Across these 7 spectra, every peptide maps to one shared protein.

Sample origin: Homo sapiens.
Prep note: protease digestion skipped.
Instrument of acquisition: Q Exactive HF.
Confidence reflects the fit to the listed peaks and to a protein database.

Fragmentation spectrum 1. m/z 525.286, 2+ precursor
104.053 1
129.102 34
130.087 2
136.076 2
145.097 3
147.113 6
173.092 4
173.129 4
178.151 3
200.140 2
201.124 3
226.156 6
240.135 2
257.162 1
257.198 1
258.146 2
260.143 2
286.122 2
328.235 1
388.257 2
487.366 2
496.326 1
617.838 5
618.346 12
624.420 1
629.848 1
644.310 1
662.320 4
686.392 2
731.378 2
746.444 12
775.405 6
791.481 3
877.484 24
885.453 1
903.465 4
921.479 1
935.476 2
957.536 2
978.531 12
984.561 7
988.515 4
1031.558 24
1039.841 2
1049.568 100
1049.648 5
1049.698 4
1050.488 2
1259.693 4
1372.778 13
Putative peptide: ATMKTELQK, 99%
Assignments:
- 104.053: immonium M
- 129.102: y_1-H2O
- 130.087: y_1-NH3
- 145.097: a_2
- 147.113: y_1
- 173.092: b_2
- 257.162: y_2-H2O
- 258.146: y_2-NH3
- 286.122: b_3-H2O
- 388.257: y_3
- 618.346: y_5
- 644.310: b_6-H2O
- 662.320: b_6
- 746.444: y_6
- 775.405: b_7
- 877.484: y_7
- 885.453: b_8-H2O
- 903.465: b_8
- 978.531: y_8
- 1049.568: prec

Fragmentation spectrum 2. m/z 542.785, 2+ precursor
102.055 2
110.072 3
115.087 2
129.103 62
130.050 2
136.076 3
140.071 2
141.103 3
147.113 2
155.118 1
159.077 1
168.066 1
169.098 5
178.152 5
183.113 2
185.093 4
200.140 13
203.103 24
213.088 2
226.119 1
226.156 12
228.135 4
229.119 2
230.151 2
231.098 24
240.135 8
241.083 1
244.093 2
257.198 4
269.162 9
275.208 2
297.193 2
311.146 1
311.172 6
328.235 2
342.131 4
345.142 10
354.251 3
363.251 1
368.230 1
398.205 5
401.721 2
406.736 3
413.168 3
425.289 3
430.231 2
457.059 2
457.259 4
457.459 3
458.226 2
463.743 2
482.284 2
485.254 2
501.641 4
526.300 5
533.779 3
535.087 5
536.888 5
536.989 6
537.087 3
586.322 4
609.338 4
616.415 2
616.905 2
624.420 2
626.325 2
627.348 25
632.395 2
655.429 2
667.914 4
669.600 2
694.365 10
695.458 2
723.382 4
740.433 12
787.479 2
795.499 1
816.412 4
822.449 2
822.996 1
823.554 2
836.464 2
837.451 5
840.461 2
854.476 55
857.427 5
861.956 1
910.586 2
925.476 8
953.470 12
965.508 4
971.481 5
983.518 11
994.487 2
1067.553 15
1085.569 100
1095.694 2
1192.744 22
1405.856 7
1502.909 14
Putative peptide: TENLTKEHL, 99%
Assignments:
- 102.055: immonium E
- 110.072: immonium H
- 203.103: a_2
- 213.088: b_2-H2O
- 231.098: b_2
- 269.162: y_2
- 345.142: b_3
- 398.205: y_3
- 430.231: a_4
- 458.226: b_4
- 526.300: y_4
- 533.779: prec-H2O 2+
- 609.338: y_5-H2O
- 627.348: y_5
- 740.433: y_6
- 816.412: b_7
- 836.464: y_7-H2O
- 837.451: y_7-NH3
- 854.476: y_7
- 925.476: a_8
- 953.470: b_8
- 965.508: y_8-H2O
- 983.518: y_8

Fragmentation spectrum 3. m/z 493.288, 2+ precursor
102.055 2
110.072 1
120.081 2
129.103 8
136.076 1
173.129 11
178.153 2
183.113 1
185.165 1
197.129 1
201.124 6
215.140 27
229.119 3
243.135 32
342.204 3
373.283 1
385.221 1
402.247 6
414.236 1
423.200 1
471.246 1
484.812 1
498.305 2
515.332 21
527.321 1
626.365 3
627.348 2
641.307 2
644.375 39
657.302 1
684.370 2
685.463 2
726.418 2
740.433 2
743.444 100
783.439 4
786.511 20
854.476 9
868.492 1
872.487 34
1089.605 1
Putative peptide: LEVELRQV, 99%
Assignments:
- 102.055: immonium E
- 215.140: a_2
- 229.119: y_2-NH3
- 243.135: b_2
- 342.204: b_3
- 385.221: y_3-NH3
- 402.247: y_3
- 471.246: b_4
- 498.305: y_4-NH3
- 515.332: y_4
- 626.365: y_5-H2O
- 627.348: y_5-NH3
- 644.375: y_5
- 726.418: y_6-NH3
- 740.433: b_6
- 743.444: y_6
- 854.476: y_7-H2O
- 868.492: b_7
- 872.487: y_7

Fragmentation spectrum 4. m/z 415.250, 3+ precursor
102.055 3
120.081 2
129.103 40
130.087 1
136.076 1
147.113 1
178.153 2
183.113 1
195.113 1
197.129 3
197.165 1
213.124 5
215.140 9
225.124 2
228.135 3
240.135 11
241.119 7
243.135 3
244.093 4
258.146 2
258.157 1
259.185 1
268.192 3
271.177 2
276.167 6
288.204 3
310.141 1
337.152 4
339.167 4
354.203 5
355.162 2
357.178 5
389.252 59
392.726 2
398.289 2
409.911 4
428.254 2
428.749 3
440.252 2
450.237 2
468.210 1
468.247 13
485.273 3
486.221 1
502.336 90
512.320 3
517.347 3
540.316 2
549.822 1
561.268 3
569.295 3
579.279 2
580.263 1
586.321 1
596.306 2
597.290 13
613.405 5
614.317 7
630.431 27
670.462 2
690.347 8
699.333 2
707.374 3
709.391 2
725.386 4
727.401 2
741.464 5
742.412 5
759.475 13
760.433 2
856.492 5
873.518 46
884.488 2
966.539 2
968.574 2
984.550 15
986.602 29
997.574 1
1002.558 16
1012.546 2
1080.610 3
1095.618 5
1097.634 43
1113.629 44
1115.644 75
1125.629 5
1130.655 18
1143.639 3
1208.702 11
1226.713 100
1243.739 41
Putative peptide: KELNEKITRL, 99%
Assignments:
- 102.055: immonium E
- 197.129: int. IT-H2O
- 215.140: int. IT
- 225.124: int. EL-H2O
- 228.135: int. LN
- 240.135: b_2-H2O
- 241.119: b_2-NH3
- 243.135: int. EL
- 244.093: int. NE
- 258.146: b_2
- 258.157: int. TR
- 271.177: y_2-NH3
- 288.204: y_2
- 339.167: int. ELN-H2O
- 354.203: b_3-NH3
- 357.178: int. ELN
- 389.252: y_3
- 428.254: b_7 2+
- 428.749: y_7-NH3 2+
- 468.247: b_4-NH3
- 485.273: b_4
- 486.221: int. ELNE
- 502.336: y_4
- 586.321: a_5
- 596.306: b_5-H2O
- 597.290: b_5-NH3
- 613.405: y_5-NH3
- 614.317: b_5
- 630.431: y_5
- 725.386: b_6-NH3
- 741.464: y_6-H2O
- 742.412: b_6
- 759.475: y_6
- 856.492: y_7-NH3
- 873.518: y_7
- 986.602: y_8
- 1095.618: b_9-NH3
- 1097.634: y_9-H2O
- 1115.644: y_9
- 1243.739: prec

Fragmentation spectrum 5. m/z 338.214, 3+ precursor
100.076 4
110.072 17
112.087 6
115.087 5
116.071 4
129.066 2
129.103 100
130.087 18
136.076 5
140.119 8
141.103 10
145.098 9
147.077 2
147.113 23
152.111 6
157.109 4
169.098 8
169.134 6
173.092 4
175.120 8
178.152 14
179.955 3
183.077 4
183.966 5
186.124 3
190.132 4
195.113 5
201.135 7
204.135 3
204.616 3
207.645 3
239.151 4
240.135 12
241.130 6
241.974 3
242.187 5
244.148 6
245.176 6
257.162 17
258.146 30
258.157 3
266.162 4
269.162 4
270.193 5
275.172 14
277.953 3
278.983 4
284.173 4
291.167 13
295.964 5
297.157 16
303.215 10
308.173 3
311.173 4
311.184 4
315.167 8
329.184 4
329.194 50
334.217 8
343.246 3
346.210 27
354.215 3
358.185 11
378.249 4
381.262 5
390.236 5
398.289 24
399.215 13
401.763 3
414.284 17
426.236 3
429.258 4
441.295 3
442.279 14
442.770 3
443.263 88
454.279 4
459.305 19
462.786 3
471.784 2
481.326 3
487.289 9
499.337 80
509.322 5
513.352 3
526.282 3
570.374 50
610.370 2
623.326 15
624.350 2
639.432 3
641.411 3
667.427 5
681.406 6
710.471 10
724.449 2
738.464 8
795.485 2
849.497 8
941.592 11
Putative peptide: ATRLKPAQK, 99%
Assignments:
- 112.087: immonium R-NH3
- 129.103: y_1-H2O
- 130.087: y_1-NH3
- 145.098: a_2
- 147.113: y_1
- 173.092: b_2
- 257.162: y_2-H2O
- 258.146: y_2-NH3
- 275.172: y_2
- 297.157: int. PAQ
- 311.184: b_3-H2O
- 329.184: y_3-NH3
- 329.194: b_3
- 334.217: b_6 2+
- 346.210: y_3
- 398.289: int. RLK
- 414.284: a_4
- 426.236: y_4-NH3
- 442.279: b_4
- 443.263: y_4
- 462.786: y_8-NH3 2+
- 499.337: int. TRLK
- 570.374: b_5
- 639.432: a_6
- 667.427: b_6
- 710.471: a_7
- 738.464: b_7
- 849.497: b_8-NH3
- 941.592: y_8

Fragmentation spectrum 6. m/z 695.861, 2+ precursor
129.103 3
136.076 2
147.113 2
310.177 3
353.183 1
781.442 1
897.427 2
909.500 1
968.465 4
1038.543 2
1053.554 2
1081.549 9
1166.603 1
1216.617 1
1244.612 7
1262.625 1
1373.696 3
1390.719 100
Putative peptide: [-17.0265]-QLQEQMRALYK, 99%
Assignments:
- 129.103: y_1-H2O
- 136.076: immonium Y
- 147.113: y_1
- 310.177: y_2
- 353.183: b_3
- 781.442: y_6
- 897.427: b_7
- 909.500: y_7
- 968.465: b_8
- 1038.543: y_8
- 1053.554: a_9
- 1081.549: b_9
- 1166.603: y_9
- 1216.617: a_10
- 1244.612: b_10
- 1390.719: prec

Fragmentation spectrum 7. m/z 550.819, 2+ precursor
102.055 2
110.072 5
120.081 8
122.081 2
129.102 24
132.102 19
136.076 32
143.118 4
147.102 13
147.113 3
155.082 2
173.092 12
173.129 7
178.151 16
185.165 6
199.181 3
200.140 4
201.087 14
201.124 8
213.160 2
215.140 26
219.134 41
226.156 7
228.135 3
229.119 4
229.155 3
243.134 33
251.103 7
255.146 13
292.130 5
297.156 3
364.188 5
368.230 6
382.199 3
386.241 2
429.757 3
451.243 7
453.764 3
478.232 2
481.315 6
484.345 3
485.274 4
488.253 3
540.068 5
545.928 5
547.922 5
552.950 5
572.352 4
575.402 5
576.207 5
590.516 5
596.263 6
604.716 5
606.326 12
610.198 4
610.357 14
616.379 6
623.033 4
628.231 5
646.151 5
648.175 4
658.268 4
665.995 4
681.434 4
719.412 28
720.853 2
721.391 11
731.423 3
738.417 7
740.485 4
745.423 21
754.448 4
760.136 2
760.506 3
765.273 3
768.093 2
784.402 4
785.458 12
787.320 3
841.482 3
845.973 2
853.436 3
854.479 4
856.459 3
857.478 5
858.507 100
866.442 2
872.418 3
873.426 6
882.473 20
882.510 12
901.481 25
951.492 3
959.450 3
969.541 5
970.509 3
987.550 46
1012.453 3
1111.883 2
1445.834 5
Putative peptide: IEIERLQSL, 99%
Assignments:
- 102.055: immonium E
- 132.102: y_1
- 201.124: y_2-H2O
- 215.140: a_2
- 219.134: y_2
- 243.134: b_2
- 429.757: y_7 2+
- 485.274: b_8 2+
- 616.379: y_5
- 745.423: y_6
- 754.448: b_6
- 841.482: y_7-NH3
- 858.507: y_7
- 882.510: b_7
- 969.541: b_8
- 987.550: y_8

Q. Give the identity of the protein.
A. Desmoplakin (DSP, P15924).